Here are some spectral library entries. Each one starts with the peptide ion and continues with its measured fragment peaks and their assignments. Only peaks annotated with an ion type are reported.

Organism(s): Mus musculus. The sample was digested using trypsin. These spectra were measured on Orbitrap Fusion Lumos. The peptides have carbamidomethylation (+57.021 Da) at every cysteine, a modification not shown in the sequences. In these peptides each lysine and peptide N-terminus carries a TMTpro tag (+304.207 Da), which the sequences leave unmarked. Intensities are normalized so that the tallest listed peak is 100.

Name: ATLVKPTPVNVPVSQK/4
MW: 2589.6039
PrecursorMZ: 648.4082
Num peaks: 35
169.133 23 internal PV-CO
171.112 2 internal PT-CO
181.097 2 internal PT-H2O
197.128 12 internal PV
199.107 2 internal PT
284.160 3 internal PVS
305.214 11 tag ion
311.171 17 internal PVN
348.256 2 a1
376.251 8 b1
395.228 2 internal PTPV
410.239 5 internal PVNV
451.319 31 y1
477.298 7 b2
509.271 3 internal PTPVN
532.377 2 internal VK
562.351 4 y2-NH3
572.372 2 b3-H2O
579.378 8 y2
590.382 16 b3
608.339 3 internal PTPVNV
631.409 3 internal KPT
666.409 40 y3
689.450 13 b4
765.478 10 y4
862.530 38 y5
1093.758 9 a5
1121.752 100 b5
1291.858 7 a7
1301.843 8 b7-H2O
1319.853 37 b7
1487.976 5 a9
1515.973 11 b9
1602.020 5 a10
1630.015 34 b10
Probability correct: 0.99

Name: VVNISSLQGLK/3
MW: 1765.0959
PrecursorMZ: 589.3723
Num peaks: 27
173.128 5 internal IS-CO
183.112 3 internal IS-H2O
186.087 2 internal QG
201.123 3 internal IS
214.118 2 internal VN
242.149 3 internal LQ
299.171 2 internal LQG
305.214 10 tag ion
376.287 7 a1
404.282 33 b1
451.319 49 y1
503.351 26 b2
564.403 13 y2
617.393 100 b3
621.424 44 y3
702.482 5 a4
730.476 21 b4
732.457 13 y4-NH3
749.482 11 y4
799.498 16 b5-H2O
817.508 11 b5
862.567 1 y5
876.545 2 a6
886.529 34 b6-H2O
904.540 12 b6
999.613 3 b7-H2O
1202.705 3 b9
Probability correct: 0.99

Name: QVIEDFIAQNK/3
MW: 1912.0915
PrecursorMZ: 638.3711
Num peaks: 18
120.080 55 imm(F)
305.214 46 tag ion
358.160 7 internal IED
433.272 33 b1
451.319 55 y1
532.341 54 b2
548.335 4 y2-NH3
565.362 41 y2
645.424 35 b3
675.410 8 y3-H2O
676.392 14 y3-NH3
693.420 13 y3
747.430 5 y4-NH3
764.457 20 y4
774.466 10 b4
889.493 100 b5
1008.565 11 a6
1036.560 41 b6
Probability correct: 0.99

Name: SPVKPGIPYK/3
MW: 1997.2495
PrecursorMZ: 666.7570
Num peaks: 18
305.214 34 tag ion
364.251 6 a1
392.246 37 b1
451.319 42 y1
560.372 16 a3
587.875 17 b6²⁺
588.368 18 b3
614.382 12 y2
629.430 10 internal PVK
694.408 64 y3-NH3
711.435 100 y3
804.012 5 y9²⁺
896.587 7 internal PVKPGI
978.592 42 y6
992.673 9 a4
1020.668 37 b4
1259.832 22 a7
1287.826 15 b7
Probability correct: 0.99